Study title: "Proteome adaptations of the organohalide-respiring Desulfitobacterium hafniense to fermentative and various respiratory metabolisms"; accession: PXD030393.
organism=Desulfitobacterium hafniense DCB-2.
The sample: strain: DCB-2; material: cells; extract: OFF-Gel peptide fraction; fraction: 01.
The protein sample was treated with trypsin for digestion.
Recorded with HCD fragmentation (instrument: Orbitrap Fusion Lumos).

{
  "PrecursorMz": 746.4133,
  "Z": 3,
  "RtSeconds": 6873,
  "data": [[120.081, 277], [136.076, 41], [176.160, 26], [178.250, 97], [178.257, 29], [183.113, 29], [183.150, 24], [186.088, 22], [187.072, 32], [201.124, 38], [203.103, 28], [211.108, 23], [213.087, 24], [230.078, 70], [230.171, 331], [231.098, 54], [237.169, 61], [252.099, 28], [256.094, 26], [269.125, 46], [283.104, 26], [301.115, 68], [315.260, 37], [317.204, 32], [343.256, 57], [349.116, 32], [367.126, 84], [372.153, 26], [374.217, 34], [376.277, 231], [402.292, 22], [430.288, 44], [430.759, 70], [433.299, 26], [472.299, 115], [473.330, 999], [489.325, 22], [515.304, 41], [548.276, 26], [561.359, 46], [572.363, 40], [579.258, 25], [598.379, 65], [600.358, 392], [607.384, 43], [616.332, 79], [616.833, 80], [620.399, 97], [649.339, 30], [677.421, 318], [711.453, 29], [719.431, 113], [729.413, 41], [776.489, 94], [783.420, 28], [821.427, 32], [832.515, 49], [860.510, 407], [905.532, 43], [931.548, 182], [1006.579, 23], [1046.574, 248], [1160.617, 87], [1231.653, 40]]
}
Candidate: (tmt)-LEQFIADNATEVGFPK(tmt), near certain
Modifications: a TMT 6/10/11-plex tag on the N-terminus and a TMT 6/10/11-plex tag on K16
Elemental formula: C97[13C]8H163N21[15N]2O30
Explained intensity: 76%
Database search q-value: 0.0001
Taxon: Desulfitobacterium hafniense
Measured neutral mass: 2236.218 Da
Order not shown by the fragments: F4-I5
Explained peaks: 376.277 y1, 473.330 y2, 237.169 y2++, 620.399 y3, 677.421 y4, 776.489 y5, 905.532 y6, 1006.579 y7, 343.256 b1, 472.299 b2, 600.358 b3, 860.510 b5, 931.548 b6, 1046.574 b7, 1160.617 b8, 1231.653 b9, 729.413 b4-H2O, 315.260 a1, 572.363 a3, 832.515 a5, 186.088 NA internal, 187.072 AD internal, 203.103 TE-CO internal, 213.087 TE-H2O internal, 230.078 DN internal, 231.098 TE internal, 301.115 ADN internal, 372.153 ADNA internal, 120.081 imm(F), 230.171 intact tag